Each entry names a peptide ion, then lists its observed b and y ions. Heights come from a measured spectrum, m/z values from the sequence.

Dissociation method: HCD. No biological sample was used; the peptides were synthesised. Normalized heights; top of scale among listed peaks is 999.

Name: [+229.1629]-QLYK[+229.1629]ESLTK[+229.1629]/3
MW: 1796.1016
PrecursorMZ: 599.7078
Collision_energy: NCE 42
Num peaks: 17
358.229 999 b1+
376.276 539 y1+
471.313 450 b2+
477.323 440 y2+
496.321 90 b4++
560.842 200 b5++
582.374 160 y6++
590.407 150 y3+
604.358 240 b6++
634.376 230 b3+
660.900 120 b7++
663.905 200 y7++
677.440 330 y4+
711.424 90 b8++
720.447 350 y8++
806.482 280 y5+
1120.677 20 b5+

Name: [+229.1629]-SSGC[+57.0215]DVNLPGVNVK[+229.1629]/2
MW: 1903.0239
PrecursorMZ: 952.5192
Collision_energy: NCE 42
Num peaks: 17
317.202 320 b1+
376.276 559 y1+
404.234 160 b2+
461.256 110 b3+
475.344 210 y2+
589.387 200 y3+
621.286 100 b4+
688.456 40 y4+
736.313 999 b5+
745.477 50 y5+
835.382 170 b6+
842.530 270 y6+
949.425 440 b7+
955.614 30 y7+
1062.509 90 b8+
1069.657 10 y8+
1216.583 10 b10+

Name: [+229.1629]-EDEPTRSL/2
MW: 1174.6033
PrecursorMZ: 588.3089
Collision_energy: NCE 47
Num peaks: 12
132.102 150 y1+
219.134 70 y2+
359.213 190 b1+
375.235 60 y3+
474.240 999 b2+
479.246 70 b6++
573.336 509 y5+
603.282 969 b3+
700.335 60 b4+
702.378 360 y6+
801.383 100 b5+
817.405 50 y7+

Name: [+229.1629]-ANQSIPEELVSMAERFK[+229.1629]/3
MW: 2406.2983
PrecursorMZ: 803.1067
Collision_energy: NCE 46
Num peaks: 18
301.207 390 b1+
340.226 70 y3++
376.276 310 y1+
415.250 450 b2+
523.344 260 y2+
543.309 549 b3+
630.341 999 b4+
679.445 70 y3+
743.425 480 b5+
832.948 40 y12++
879.525 50 y5+
969.520 50 b7+
1010.565 30 y6+
1097.598 110 y7+
1098.563 130 b8+
1196.666 50 y8+
1211.647 30 b9+
1664.888 70 y12+

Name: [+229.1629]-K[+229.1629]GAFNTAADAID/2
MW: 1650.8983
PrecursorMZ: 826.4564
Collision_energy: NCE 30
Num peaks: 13
247.129 30 y2+
539.326 90 b6++
574.845 180 b7++
587.428 20 b1+
610.364 170 b8++
667.877 999 b9++
703.396 869 b10++
759.938 210 b11++
976.598 10 b5+
1148.683 20 b7+
1219.720 10 b8+
1334.747 10 b9+
1405.784 10 b10+